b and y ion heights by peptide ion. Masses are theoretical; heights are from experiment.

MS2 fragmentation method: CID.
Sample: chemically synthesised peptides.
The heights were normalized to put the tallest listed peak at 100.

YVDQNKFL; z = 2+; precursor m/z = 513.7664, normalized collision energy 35
263.139 31 b2
279.170 17 y2
374.685 2 b6++
378.166 9 b3
382.701 3 y6++
407.265 5 y3
432.235 2 y7++
448.219 29 b7++
506.225 2 b4
521.308 4 y4
620.267 5 b5
649.367 9 y5
748.362 28 b6
764.394 100 y6
863.462 4 y7
895.431 37 b7

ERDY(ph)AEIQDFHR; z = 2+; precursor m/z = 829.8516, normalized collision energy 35
286.151 3 b2
312.178 2 y2
401.178 5 b3
408.212 1 y6++
422.647 3 b6++
459.246 68 y3
472.733 3 y7++
479.189 2 b7++
508.251 1 y8++
543.219 1 b8++
574.273 7 y4
600.732 43 b9++
629.766 5 y9++
644.208 3 b4
674.266 2 b10++
687.280 5 y10++
702.332 18 y5
715.245 10 b5
742.796 6 b11++
765.330 100 y11++
815.416 22 y6
844.287 5 b6
944.458 4 y7
957.371 5 b7
1015.496 4 y8
1085.430 7 b8
1200.457 17 b9
1258.525 12 y9
1373.552 9 y10
1484.584 6 b11

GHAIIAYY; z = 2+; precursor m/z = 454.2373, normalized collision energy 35
182.081 41 y1
345.145 17 y2
363.700 15 b7++
379.209 2 b4
416.182 5 y3
492.293 7 b5
529.266 2 y4
563.330 20 b6
726.393 100 b7

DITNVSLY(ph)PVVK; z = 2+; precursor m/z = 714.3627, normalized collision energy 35
229.118 1 b2
330.166 2 b3
442.302 12 y4
443.228 1 y7++
444.209 6 b4
543.277 43 b5
549.783 2 y9++
600.307 21 y10++
630.309 6 b6
656.849 1 y11++
685.332 24 y5
743.393 5 b7
798.416 14 y6
885.448 100 y7
984.517 10 y8
986.423 8 b8
1098.559 5 y9
1199.607 2 y10
1281.613 3 b11

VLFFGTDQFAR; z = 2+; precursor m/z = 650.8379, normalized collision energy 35
213.160 10 b2
246.156 3 y2
360.228 19 b3
393.224 6 y3
471.227 4 y8++
507.297 10 b4
521.283 8 y4
544.762 100 y9++
564.318 5 b5
601.304 3 y10++
636.310 11 y5
665.366 2 b6
737.358 14 y6
780.393 4 b7
794.379 68 y7
908.451 3 b8
941.448 48 y8
1055.520 3 b9
1088.516 33 y9
1126.557 4 b10

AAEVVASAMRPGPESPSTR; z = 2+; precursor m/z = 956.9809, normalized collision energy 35
363.199 2 y3
371.193 9 b4
460.251 9 y4
470.261 12 b5
493.758 5 b10++
541.298 9 b6
542.281 31 y10++
547.283 13 y5
570.795 5 b12++
607.801 12 y11++
619.322 2 b13++
628.330 11 b7
643.320 17 y12++
676.326 6 y6
683.843 10 b14++
686.836 22 y13++
699.367 24 b8
722.354 18 y14++
727.359 3 b15++
771.888 20 y15++
773.379 7 y7
775.885 12 b16++
819.401 5 b17++
821.422 100 y16++
830.408 23 b9
869.925 14 b18++
885.944 32 y17++
921.462 35 y18++
927.453 51 y9
986.509 5 b10
1083.554 30 y10
1140.583 2 b12
1214.595 9 y11
1237.636 2 b13
1285.632 5 y12
1366.678 1 b14
1372.664 6 y13
1443.701 17 y14
1453.710 2 b15
1550.763 1 b16
1637.795 4 b17
1738.843 12 b18

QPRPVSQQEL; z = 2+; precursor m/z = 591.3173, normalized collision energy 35
226.119 1 b2
261.145 6 y2
289.674 1 b5++
382.220 5 b3
389.203 15 y3
461.249 7 b8++
478.762 4 y8++
479.272 4 b4
517.262 100 y4
525.770 45 b9++
527.288 9 y9++
578.341 14 b5
604.294 20 y5
665.373 4 b6
703.362 1 y6
793.432 5 b7
800.415 10 y7
921.490 7 b8
956.516 2 y8
1050.533 3 b9

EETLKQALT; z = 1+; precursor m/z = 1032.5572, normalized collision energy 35
360.140 1 b3
473.224 3 b4
560.340 6 y5
601.319 4 b5
673.424 3 y6
729.378 17 b6
774.472 6 y7
800.415 25 b7
903.515 2 y8
913.499 100 b8

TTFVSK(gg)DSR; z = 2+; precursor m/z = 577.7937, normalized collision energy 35
175.119 6 y1
203.103 7 b2
262.151 47 y2
350.171 16 b3
353.678 5 y5++
377.178 15 y3
389.708 8 b6++
403.212 2 y6++
447.222 2 b7++
449.239 12 b4
476.746 83 y7++
490.738 3 b8++
527.270 14 y8++
536.271 12 b5
619.316 22 y4
706.348 100 y5
778.409 7 b6
805.416 45 y6
893.436 35 b7
952.485 38 y7
980.468 4 b8

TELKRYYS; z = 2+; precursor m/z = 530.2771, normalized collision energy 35
231.098 30 b2
269.113 4 y2
344.182 5 b3
358.690 1 y5++
396.224 3 b6++
415.232 100 y6++
472.277 1 b4
477.756 26 b7++
479.753 6 y7++
588.278 18 y4
628.378 6 b5
716.373 24 y5
791.441 6 b6
829.457 36 y6

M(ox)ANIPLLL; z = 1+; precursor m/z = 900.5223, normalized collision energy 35
333.123 3 b3
446.207 31 b4
455.323 76 y4
543.260 1 b5
568.407 11 y5
656.344 23 b6
682.450 2 y6
769.428 100 b7

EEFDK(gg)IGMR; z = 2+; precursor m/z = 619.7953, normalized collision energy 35
175.119 3 y1
259.092 5 b2
306.159 10 y2
359.705 11 y5++
363.181 100 y3
406.161 2 b3
417.219 6 y6++
476.265 50 y4
490.753 52 y7++
521.188 3 b4
555.274 9 y8++
718.403 23 y5
763.326 7 b5
833.430 16 y6
876.410 18 b6
933.431 3 b7
980.498 19 y7
1064.472 6 b8